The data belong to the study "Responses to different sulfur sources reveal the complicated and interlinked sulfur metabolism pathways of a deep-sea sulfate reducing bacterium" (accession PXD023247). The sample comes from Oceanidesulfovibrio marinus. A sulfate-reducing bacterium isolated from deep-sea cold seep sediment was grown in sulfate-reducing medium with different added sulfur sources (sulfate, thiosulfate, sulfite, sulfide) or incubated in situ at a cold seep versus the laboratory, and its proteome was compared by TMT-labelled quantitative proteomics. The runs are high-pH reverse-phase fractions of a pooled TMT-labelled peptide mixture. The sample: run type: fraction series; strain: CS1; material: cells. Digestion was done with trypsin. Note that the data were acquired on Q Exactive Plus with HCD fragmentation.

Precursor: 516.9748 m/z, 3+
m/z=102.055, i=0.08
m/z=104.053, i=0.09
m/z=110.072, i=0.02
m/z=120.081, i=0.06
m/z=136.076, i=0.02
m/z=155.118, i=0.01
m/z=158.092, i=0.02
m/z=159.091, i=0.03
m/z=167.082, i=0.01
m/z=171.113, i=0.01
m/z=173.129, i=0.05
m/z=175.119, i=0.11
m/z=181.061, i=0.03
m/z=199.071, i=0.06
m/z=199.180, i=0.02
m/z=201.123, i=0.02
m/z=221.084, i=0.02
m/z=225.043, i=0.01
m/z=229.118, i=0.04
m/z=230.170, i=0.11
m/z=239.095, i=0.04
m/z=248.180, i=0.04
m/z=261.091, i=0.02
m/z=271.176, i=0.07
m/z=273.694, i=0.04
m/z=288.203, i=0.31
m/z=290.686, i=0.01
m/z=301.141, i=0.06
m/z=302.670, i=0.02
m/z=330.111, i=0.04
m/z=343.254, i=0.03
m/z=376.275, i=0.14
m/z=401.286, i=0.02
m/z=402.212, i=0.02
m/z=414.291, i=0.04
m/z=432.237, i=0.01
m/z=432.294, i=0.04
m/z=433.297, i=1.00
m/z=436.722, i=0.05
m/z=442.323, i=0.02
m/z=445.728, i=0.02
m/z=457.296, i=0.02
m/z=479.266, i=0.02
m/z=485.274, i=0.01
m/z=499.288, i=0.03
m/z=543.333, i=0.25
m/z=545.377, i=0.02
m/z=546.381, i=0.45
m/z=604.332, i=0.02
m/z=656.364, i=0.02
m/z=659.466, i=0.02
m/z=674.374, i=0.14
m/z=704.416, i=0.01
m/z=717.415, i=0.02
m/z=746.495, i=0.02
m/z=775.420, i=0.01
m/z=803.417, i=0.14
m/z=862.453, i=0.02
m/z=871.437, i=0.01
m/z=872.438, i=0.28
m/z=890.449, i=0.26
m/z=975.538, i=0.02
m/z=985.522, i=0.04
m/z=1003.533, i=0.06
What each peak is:
imm(E)	102.055
imm(M)	104.053
internal LG	171.113
internal SI-CO	173.129
internal SI	201.123
intact tag	230.170
internal EM	261.091
y3 2+	273.694
b1	343.254
y1	376.275
b2	414.291
y2	433.297
b3	543.333
y3	546.381
b4-H2O	656.364
y4	659.466
b4	674.374
y5	746.495
a5	775.420
b5	803.417
a6	862.453
b6-H2O	872.438
b6	890.449
a7	975.538
b7-H2O	985.522
b7	1003.533
Candidates: {"(tmt)-LAEMESILGK(tmt)": "confident, 99%"}
Intensity explained: 71% | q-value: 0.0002 | Observed mass: 1547.903 Da